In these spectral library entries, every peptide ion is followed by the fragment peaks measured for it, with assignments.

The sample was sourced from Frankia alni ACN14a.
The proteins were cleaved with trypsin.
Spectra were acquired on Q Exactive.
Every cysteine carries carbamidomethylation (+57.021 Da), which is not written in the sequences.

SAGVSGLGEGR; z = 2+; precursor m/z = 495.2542
70.066 0.02
72.082 0.16 imm(V)
84.081 0.02
86.097 0.10 imm(L/I)
87.056 0.02
110.071 0.02
112.087 0.01 imm(R-17)
129.102 0.40 int. GV-28
130.086 0.01
131.082 0.39 a2
136.076 0.02
147.113 0.02
149.023 0.09
157.097 0.07 int. GV
157.134 0.10
158.092 0.02 y1-17
159.077 0.32 b2
159.112 0.04 int. VS-28
171.076 0.02
175.119 0.09 y1
183.113 0.02
185.129 0.03
187.107 0.03 int. VS
198.087 0.01 b3-18
213.124 0.02
215.788 0.02
216.098 0.57 b3
226.119 0.02 int. GVS-18
232.141 0.12 y2
244.129 0.05 int. GVS
269.160 0.02
270.146 0.02
285.119 0.02
287.172 0.24 a4
288.205 0.01
297.155 0.02 b4-18
303.130 0.02
315.167 0.08 b4
338.175 0.02 y7^2
342.141 0.02
361.183 0.03 y3
407.215 0.03 y9-18^2
418.205 0.20 y4
501.238 0.02
501.740 0.02
510.241 0.02
531.289 0.07 y5
588.310 0.27 y6
657.332 0.03 y7-18
658.322 0.02 y7-17
675.342 1.00 y7
774.408 0.06 y8
831.432 0.24 y9
Estimated confidence: firm, 99%

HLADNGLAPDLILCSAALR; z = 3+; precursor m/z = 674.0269
143.118 0.14 int. GL-28
157.133 0.04 int. LA-28
158.093 0.04 y1-17
159.092 0.08
169.134 0.06
170.060 0.06
171.113 0.14 int. GL
171.149 0.04
175.119 0.26 y1
183.077 0.06
185.092 0.07 int. PD-28
185.129 0.03 int. LA
186.088 0.03
197.129 0.09
199.180 0.05 int. LI-28
200.103 0.13
201.124 0.03
213.087 0.53 int. PD
223.156 0.07 a2
225.160 0.08
227.176 0.04 int. LI
251.150 0.15 b2
270.181 0.24
271.180 0.05 y2-17
274.121 0.04 int. LC
280.166 0.03
284.124 0.09 int. APD
288.202 0.06 y2
298.176 0.10
304.177 0.03 b3-18
310.212 0.04
322.187 0.03 b3
326.172 0.37 int. PDL
339.171 0.04 y6^2
359.239 0.09 y3
360.199 0.05
361.186 0.04 b7^2
393.254 0.05
396.701 0.04 b8^2
411.261 0.07
416.261 0.05
417.218 0.04
430.279 0.11 y4
437.214 0.05 b4
439.255 0.07 int. PDLI
447.274 0.03
461.246 0.06
479.262 0.03
517.310 0.38 y5
532.286 0.14
551.256 0.03 b5
580.285 0.04 a6
591.255 0.05 b6-17
608.279 0.40 b6
614.843 0.05 y11^2
647.313 0.14
654.347 0.03
656.410 0.03
662.854 0.09
676.344 0.03
677.340 0.81 y6
679.325 0.09
690.394 0.04
693.370 0.11 a7
703.349 0.03 b7-18
704.344 0.04 b7-17
719.391 0.03
721.364 0.35 b7
744.422 0.05
764.406 0.10 a8
773.423 0.04
774.397 0.06 b8-18
775.369 0.10 b8-17
790.425 1.00 y7
792.402 0.72 b8
803.482 0.04
805.463 0.04
808.443 0.03
808.947 0.04
810.372 0.12
817.456 0.18
833.418 0.03
857.520 0.05
866.992 0.03
881.415 0.10
902.544 0.03
903.510 0.38 y8
972.525 0.05
994.505 0.04
1004.481 0.32 b10
1016.593 0.15 y9
1029.575 0.04
1089.570 0.04 a11
1100.597 0.08
1117.568 0.30 b11
1131.622 0.13 y10
1187.639 0.15
1228.672 0.30 y11
1230.657 0.12 b12
1324.703 0.07
Estimated confidence: firm, 99%

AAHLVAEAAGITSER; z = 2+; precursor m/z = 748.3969
110.072 0.38 imm(H)
129.102 0.08
136.076 0.01
138.067 0.05
143.118 0.04
147.112 0.01
158.092 0.01 y1-17
171.113 0.06
175.119 0.21 y1
209.103 0.04 int. AH
223.155 0.10 int. HL-28
226.118 0.01
236.151 0.03
242.150 0.03
251.150 0.21 int. HL
252.149 0.03 a3
253.093 0.01
262.129 0.15 b3-18
272.172 0.03
274.187 0.03
280.141 1.00 b3
289.187 0.04
322.188 0.05 int. AHL
332.209 0.06
350.219 0.05 int. HLV
365.230 0.17 a4
379.210 0.01
391.194 0.04 y3
393.224 0.58 b4
404.221 0.03
421.259 0.05 int. AHLV
427.164 0.01
459.744 0.01
464.301 0.07 a5
475.211 0.01 y4-17
491.247 0.02
492.298 0.26 b5
522.309 0.03
531.241 0.02
556.356 0.01
563.330 0.12 b6
574.284 0.01
575.794 0.01
576.794 0.02
584.265 0.01
605.330 0.01 y5
609.341 0.01
621.337 0.02
662.348 0.13 y6
668.357 0.01 y13-18^2
677.359 0.14 y13^2
692.374 0.08 b7
695.359 0.01
730.371 0.04
730.882 0.01
731.358 0.03
733.385 0.16 y7
739.876 0.01
763.408 0.06 b8
804.422 0.26 y8
807.450 0.10
829.920 0.01
834.451 0.04 b9
852.378 0.01
891.461 0.02 b10
892.468 0.02
905.492 0.01
915.454 0.03 y9-18
929.468 0.01
933.463 0.26 y9
936.491 0.03
955.953 0.01
956.461 0.03
965.467 0.01
987.482 0.01 y10-17
1003.432 0.01
1004.501 0.87 y10
1034.523 0.01
1065.533 0.02
1085.565 0.01 y11-18
1103.570 0.81 y11
1123.514 0.02
1216.654 0.40 y12
1218.643 0.01
1418.672 0.01
Estimated confidence: firm, 99%

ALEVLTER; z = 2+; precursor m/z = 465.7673
70.066 0.09
72.082 0.48 imm(V)
84.081 0.01
86.097 1.00 imm(L/I)
87.056 0.01
101.071 0.02
102.055 0.04 imm(E)
110.072 0.08
112.087 0.04 imm(R-17)
113.071 0.03
114.092 0.03
115.087 0.01
117.103 0.03
120.081 0.04
129.102 0.05
131.081 0.05
136.076 0.03
141.066 0.01
143.118 0.04
147.112 0.01
157.110 0.02 y1-18
157.134 0.50 a2
158.092 0.03 y1-17
159.077 0.08
159.113 0.63
169.097 0.03
171.113 0.05
173.130 0.06
175.103 0.01
175.119 0.28 y1
183.113 0.04
183.150 0.05
185.129 0.27 b2
185.166 0.03
187.108 0.28
201.123 0.07
211.144 0.02
213.159 0.02
215.103 0.01
215.139 0.02
215.379 0.01
221.127 0.02
225.123 0.03
229.119 0.03
232.113 0.01
232.138 0.02
242.149 0.03
243.133 0.05
246.155 0.01
254.150 0.06
255.149 0.02
257.161 0.01
258.145 0.03
259.650 0.01 y4^2
260.105 0.03
268.166 0.03
269.607 0.02
284.196 0.03
304.162 0.01 y2
312.115 0.03
314.170 0.05 b3
317.193 0.04
329.181 0.03
353.217 0.01
359.240 0.01
361.028 0.05
362.026 0.09
363.024 0.03
373.252 0.03
388.182 0.02 y3-17
388.231 0.14
402.246 0.10
405.210 0.10 y3
432.087 0.01
441.264 0.03
442.260 0.03
487.299 0.14
488.302 0.17
517.273 0.11
518.293 0.15 y4
529.346 0.18
547.247 0.02
570.381 0.03
600.381 0.03
601.389 0.07
617.361 0.15 y5
632.300 0.13
644.374 0.15
657.407 0.12
658.408 0.34
660.331 0.03
669.443 0.03
670.451 0.04
728.390 0.04 y6-18
743.444 0.08
745.383 0.18
746.403 0.23 y6
771.491 0.05
830.476 0.07
831.467 0.03
Estimated confidence: firm, 99%